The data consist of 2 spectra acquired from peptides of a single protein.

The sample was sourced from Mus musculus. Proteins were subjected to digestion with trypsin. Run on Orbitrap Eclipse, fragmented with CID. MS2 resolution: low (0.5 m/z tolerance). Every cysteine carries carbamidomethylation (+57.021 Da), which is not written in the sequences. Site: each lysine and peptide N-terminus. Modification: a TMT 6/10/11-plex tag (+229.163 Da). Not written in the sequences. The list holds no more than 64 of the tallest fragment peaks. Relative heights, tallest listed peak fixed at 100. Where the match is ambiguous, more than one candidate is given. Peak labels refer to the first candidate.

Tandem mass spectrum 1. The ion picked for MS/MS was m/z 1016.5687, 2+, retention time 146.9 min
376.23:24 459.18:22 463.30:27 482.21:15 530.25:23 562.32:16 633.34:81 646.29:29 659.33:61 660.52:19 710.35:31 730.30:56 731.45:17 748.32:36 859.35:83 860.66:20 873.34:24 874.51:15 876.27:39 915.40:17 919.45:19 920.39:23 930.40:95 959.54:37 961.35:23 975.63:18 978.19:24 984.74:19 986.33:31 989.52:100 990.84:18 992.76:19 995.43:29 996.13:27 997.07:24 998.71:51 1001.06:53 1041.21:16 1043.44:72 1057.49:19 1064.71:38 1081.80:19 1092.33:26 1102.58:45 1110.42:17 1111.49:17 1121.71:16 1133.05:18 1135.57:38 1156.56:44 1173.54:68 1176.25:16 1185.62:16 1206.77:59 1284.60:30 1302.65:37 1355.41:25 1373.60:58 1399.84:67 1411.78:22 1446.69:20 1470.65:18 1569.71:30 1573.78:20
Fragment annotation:
376.23,y1 +K
463.30,y2 +S
562.32,y3 +V
633.34,y4 +A
748.32,y5 +D
876.27,y6 +Q
989.52,y7 +L
1102.58,y8 +I
1173.54,y9 +A
1302.65,y10 +E
1373.60,y11 +A
1573.78,y13 +AE
459.18,b3 +SAA
530.25,b4 +A
659.33,b5 +E
730.30,b6 +A
859.35,b7 +E
930.40,b8 +A
1043.44,b9 +I
1156.56,b10 +L
1284.60,b11 +Q
1470.65,b13 +DA
1569.71,b14 +V
660.52,b5 isotope
731.45,b6 isotope
Best match: SAAAEAEAILQDAVSK
Reliability: 99%

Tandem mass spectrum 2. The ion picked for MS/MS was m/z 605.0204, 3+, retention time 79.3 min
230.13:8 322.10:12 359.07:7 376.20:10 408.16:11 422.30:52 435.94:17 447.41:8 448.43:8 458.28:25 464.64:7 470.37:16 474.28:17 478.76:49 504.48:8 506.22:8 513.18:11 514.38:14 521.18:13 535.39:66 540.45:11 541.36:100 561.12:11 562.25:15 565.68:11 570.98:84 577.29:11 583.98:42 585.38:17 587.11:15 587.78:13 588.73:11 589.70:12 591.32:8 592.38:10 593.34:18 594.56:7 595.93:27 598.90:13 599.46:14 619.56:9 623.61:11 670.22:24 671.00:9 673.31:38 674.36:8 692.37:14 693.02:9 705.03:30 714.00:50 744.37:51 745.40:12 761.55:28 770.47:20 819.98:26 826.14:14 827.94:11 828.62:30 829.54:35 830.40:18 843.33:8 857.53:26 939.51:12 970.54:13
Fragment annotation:
474.28,y4
673.31,y6 +AQ
744.37,y7 +A
857.53,y8 +L
970.54,y9 +L
322.10,b3^2 +QRE
843.33,b5 +AE
422.30,b5^2
478.76,b6^2 +L
535.39,b7^2 +L
570.98,b8^2 +A
670.22,b10^2 +AQ
714.00,b11^2 +S
770.47,b12^2 +L
819.98,b13^2 +V
761.55,b12-H2O^2
674.36,y6 isotope
745.40,y7 isotope
Best match: QREAELLAAQSLVR
Reliability: 99%

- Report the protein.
  Huntingtin-interacting protein 1-related protein (Hip1r, Q9JKY5).

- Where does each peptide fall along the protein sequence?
  QREAELLAAQSLVR (565-578), SAAAEAEAILQDAVSK (626-641).

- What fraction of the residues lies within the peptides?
  Sequence coverage: 30/1068 residues, 3%.